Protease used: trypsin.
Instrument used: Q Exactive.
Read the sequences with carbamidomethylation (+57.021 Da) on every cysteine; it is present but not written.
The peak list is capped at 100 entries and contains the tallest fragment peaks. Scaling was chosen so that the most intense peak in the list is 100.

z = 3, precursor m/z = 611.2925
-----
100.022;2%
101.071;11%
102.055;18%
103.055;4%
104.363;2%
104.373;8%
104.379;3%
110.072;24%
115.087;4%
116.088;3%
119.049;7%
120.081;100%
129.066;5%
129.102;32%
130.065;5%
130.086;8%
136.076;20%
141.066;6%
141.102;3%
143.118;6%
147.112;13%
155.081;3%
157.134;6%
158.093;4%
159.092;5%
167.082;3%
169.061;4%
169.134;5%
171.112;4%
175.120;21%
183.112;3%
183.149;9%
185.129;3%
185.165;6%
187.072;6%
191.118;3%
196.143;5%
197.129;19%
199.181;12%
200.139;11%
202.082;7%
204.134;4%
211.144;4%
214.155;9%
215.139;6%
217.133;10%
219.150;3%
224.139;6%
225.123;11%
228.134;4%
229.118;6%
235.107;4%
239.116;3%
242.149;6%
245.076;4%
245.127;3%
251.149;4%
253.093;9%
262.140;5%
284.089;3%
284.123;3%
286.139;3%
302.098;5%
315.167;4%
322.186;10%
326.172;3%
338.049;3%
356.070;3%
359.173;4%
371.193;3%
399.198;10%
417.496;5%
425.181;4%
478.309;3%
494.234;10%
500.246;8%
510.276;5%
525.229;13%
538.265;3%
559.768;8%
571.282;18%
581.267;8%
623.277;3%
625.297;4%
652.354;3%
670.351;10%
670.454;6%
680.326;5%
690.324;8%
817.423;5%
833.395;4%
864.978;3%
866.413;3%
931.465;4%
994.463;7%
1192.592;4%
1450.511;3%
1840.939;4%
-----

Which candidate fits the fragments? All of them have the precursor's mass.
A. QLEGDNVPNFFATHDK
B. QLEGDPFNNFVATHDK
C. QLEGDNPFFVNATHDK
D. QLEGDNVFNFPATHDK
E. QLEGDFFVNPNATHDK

QLEGDPFNNFVATHDK, labeled B. Compare the matched b and y ions: 7 for A, 10 for B, 8 for C, 7 for D and 7 for E.

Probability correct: 0.99
Matched peaks: 147.112 is y1; 262.140 is y2; 399.198 is y3; 500.246 is y4; 571.282 is y5; 670.351 is y6; 817.423 is y7; 931.465 is y8; 242.149 is b2; 371.193 is b3; 129.102 is y1-H2O; 130.086 is y1-NH3; 224.139 is b2-H2O; 225.123 is b2-NH3; 525.229 is b5-H2O; 101.071 is a1; 214.155 is a2; 284.089 is internal EGD-H2O; 302.098 is internal EGD; 359.173 is internal PFN; 425.181 is internal ATHD; 102.055 is immonium E; 110.072 is immonium H; 120.081 is immonium F